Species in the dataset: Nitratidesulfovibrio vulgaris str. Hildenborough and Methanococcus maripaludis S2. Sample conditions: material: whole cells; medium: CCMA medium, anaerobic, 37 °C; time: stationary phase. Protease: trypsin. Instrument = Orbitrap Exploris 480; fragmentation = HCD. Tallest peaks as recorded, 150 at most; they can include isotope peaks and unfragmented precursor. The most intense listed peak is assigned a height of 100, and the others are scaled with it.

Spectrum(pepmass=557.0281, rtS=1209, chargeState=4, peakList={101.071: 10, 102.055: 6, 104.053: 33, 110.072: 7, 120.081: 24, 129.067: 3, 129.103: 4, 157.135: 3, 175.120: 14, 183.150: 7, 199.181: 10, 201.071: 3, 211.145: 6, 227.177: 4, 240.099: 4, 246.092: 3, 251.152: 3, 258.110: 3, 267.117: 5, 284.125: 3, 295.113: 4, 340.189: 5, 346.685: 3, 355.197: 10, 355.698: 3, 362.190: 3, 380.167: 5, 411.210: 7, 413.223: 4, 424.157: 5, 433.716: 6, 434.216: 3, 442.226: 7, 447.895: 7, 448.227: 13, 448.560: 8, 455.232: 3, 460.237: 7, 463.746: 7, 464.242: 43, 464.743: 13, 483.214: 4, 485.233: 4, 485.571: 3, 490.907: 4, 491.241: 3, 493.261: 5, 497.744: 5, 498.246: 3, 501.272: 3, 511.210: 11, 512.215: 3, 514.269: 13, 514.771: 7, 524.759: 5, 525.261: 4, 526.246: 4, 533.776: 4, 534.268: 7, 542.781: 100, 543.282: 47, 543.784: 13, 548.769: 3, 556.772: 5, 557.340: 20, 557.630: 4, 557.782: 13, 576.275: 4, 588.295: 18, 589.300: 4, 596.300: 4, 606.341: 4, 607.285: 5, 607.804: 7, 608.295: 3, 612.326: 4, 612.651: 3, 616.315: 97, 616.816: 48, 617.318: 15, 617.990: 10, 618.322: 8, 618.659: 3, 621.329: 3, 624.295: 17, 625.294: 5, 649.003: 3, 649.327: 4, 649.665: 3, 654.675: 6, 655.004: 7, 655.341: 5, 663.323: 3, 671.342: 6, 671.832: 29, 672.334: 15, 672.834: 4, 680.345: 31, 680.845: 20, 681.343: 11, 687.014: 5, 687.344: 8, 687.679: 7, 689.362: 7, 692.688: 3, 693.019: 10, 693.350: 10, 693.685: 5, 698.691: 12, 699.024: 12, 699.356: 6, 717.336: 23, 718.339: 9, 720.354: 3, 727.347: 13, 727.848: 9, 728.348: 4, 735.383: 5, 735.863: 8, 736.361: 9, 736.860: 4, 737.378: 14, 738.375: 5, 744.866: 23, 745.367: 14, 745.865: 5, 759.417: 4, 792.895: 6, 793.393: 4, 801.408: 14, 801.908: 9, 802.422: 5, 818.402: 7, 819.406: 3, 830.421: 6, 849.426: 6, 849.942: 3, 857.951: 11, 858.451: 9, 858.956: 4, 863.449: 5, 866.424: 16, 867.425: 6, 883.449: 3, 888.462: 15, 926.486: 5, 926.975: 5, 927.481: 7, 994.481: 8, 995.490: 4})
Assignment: MNQHLLEQFGTTHERVER
Certainty: very high, 99%
Mods: none | Explained intensity: 64% | Bond coverage: 13 of 17 | Protein match: 3,4-dihydroxy-2-butanone 4-phosphate synthase (ribB, Q72B63) | Organism: Nitratidesulfovibrio vulgaris | Precursor neutral mass: 2224.083 Da
Annotated peaks:
175.120  y1
413.223  y6^2+
926.486  y7
463.746  y7^2+
514.269  y8^2+
542.781  y9^2+
362.190  y9^3+
616.315  y10^2+
411.210  y10^3+
680.345  y11^2+
744.866  y12^2+
801.408  y13^2+
857.951  y14^2+
617.990  y15^3+
698.691  y17^3+
246.092  b2
511.210  b4
624.295  b5
737.378  b6
866.424  b7
433.716  b7^2+
994.481  b8
497.744  b8^2+
455.232  y7-NH3^2+
533.776  y9-H2O^2+
534.268  y9-NH3^2+
607.804  y10-NH3^2+
671.832  y11-NH3^2+
735.863  y12-H2O^2+
792.895  y13-NH3^2+
720.354  b6-NH3
483.214  a4
596.300  a5
199.181  internal-LL-CO
227.177  internal-LL
240.099  internal-EQ-H2O
251.152  internal-HL
258.110  internal-EQ
380.167  internal-NQH
101.071  Q immonium
102.055  E immonium
104.053  M immonium
110.072  H immonium
120.081  F immonium
434.216  b7^2+ iso1
498.246  b8^2+ iso1
512.215  b4 iso1
514.771  y8^2+ iso1
543.282  y9^2+ iso1
543.784  y9^2+ iso2
616.816  y10^2+ iso1
617.318  y10^2+ iso2
618.322  y15^3+ iso1
618.659  y15^3+ iso2
625.294  b5 iso1
672.334  y11-NH3^2+ iso1
672.834  y11-NH3^2+ iso2
680.845  y11^2+ iso1
681.343  y11^2+ iso2
699.024  y17^3+ iso1
699.356  y17^3+ iso2
736.361  y12-H2O^2+ iso1
736.860  y12-H2O^2+ iso2
738.375  b6 iso1
745.367  y12^2+ iso1
745.865  y12^2+ iso2
793.393  y13-NH3^2+ iso1
801.908  y13^2+ iso1
858.451  y14^2+ iso1
858.956  y14^2+ iso2
867.425  b7 iso1
995.490  b8 iso1